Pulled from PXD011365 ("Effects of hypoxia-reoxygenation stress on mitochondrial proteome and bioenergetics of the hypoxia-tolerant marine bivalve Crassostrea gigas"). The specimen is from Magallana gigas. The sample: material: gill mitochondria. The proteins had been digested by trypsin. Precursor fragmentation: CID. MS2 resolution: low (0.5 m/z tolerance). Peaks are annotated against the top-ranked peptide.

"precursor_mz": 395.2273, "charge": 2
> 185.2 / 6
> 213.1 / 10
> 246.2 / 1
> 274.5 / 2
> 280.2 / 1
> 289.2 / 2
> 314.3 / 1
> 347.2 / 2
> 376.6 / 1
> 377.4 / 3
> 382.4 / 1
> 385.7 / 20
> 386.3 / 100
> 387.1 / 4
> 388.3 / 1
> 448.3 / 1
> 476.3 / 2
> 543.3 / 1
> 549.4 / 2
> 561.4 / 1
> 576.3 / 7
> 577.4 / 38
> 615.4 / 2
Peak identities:
* 476.3 = y4
* 577.4 = y5 +T
* 213.1 = b2 +VL
* 615.4 = b6
* 185.2 = a2
* 386.3 = prec-18^2
* 387.1 = prec-17^2
Leading candidate: VLTEATR
Probability: 0.95
Other contenders: n/a
Modified residues: none
Molecular formula: C33H60N10O12
Monoisotopic mass: 788.4392 Da
Precursor error: +1.0 ppm
Precursor neutral mass: 788.440 Da
Order taken from the database: V1-L2, E4-T6